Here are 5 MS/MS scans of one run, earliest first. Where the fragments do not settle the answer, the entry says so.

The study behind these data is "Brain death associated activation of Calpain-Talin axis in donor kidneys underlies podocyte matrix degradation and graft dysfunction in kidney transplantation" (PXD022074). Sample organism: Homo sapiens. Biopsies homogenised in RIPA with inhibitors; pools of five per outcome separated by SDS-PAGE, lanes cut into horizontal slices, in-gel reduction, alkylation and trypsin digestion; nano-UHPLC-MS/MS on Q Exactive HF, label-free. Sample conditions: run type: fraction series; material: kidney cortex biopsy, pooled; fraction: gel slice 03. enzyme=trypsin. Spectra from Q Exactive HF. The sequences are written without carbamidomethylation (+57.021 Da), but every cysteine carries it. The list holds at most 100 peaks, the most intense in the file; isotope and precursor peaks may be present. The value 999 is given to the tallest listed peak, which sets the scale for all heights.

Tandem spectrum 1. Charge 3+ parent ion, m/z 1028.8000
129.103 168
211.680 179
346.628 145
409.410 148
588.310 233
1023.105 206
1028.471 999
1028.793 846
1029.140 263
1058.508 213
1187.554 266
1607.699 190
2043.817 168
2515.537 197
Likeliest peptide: DDYNRLQEQFDEQSKENENIGDQLR with an M+1 precursor
Est. probability: 30%
Alternative assignments: DDYN(deam)RLQEQFDEQSKENENIGDQLR 15%; DDYNRLQEQFDEQ(deam)SKENENIGDQLR 5%
Deamidation and a 13C precursor both add about 1 Da.
Assigned peaks (best match): {"588.310": "y5+", "1028.471": "precursor+++", "1058.508": "y9+", "1187.554": "y10+"}

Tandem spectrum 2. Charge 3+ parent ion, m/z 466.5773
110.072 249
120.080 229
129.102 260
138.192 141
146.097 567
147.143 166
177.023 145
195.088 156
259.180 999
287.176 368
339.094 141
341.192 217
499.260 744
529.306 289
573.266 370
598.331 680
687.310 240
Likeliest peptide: (+26)-IFGNDNIVGTHGK
Est. probability: 85%
Assigned peaks: {"110.072": "immonium H", "120.080": "immonium F", "129.102": "y1-H2O+", "195.088": "HG internal", "259.180": "a2+", "287.176": "b2+", "341.192": "y3+", "499.260": "y5+", "573.266": "b5+", "598.331": "y6+", "687.310": "b6+"}

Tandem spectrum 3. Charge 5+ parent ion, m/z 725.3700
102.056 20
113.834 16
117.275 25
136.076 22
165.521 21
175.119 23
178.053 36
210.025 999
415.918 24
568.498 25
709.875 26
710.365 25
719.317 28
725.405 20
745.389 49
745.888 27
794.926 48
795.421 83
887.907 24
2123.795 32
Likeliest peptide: IESSSSQVAEGQTLDLNCLVAGQAHAQVTWHKR with an M+2 precursor
Est. probability: 55%
Assigned peaks: {"102.056": "immonium E", "175.119": "y1+", "709.875": "y12++", "710.365": "y5-NH3+", "719.317": "b7+", "745.389": "y13++", "745.888": "y13++ M+1", "794.926": "y14++", "795.421": "y14++ M+1"}

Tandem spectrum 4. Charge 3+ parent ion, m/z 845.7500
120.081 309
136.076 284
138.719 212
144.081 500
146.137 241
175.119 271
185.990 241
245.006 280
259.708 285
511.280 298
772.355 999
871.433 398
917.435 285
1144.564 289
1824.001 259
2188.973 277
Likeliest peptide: M(ox)GKLEQVDVNLFCLVATDFYR with an M+1 precursor
Est. probability: 50%
Alternative assignments: M(ox)GKLEQVDVN(deam)LFCLVATDFYR 40%
Deamidation and a 13C precursor both add about 1 Da.
Assigned peaks (best match): {"120.081": "immonium F", "136.076": "immonium Y", "175.119": "y1+", "772.355": "y6+", "871.433": "y7+", "917.435": "b8+", "1144.564": "y9+"}

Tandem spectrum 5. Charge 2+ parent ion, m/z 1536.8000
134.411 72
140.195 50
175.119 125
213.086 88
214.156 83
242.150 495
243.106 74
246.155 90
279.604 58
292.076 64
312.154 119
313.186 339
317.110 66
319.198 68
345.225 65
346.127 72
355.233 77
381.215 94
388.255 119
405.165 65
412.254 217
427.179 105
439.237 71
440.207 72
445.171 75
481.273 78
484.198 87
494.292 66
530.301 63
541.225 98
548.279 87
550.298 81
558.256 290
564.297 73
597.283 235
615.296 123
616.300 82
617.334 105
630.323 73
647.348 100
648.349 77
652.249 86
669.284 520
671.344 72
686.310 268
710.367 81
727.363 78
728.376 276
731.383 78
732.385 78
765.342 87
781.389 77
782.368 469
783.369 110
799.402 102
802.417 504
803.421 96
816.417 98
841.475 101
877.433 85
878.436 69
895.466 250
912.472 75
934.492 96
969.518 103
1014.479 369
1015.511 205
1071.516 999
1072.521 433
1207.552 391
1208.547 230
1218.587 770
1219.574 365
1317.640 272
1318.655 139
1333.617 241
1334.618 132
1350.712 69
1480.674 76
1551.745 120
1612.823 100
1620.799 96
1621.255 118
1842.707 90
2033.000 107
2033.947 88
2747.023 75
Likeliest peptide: QISDNQILLQELGPGDGIVM(ox)AFDNVLQK with an M+1 precursor
Est. probability: 75%
Assigned peaks: {"214.156": "a2+", "242.150": "b2+", "312.154": "b3-NH3+", "317.110": "SDN internal", "355.233": "QIL internal", "388.255": "y3+", "427.179": "b4-NH3+", "541.225": "b5-NH3+", "558.256": "b5+", "669.284": "b6-NH3+", "686.310": "b6+", "781.389": "b7-H2O+", "782.368": "b7-NH3+", "783.369": "b7-NH3+ M+1", "799.402": "b7+", "895.466": "y17++", "912.472": "b8+", "934.492": "y8+", "1015.511": "y19-NH3++", "1350.712": "y12+", "1612.823": "y16-CH4SO+"}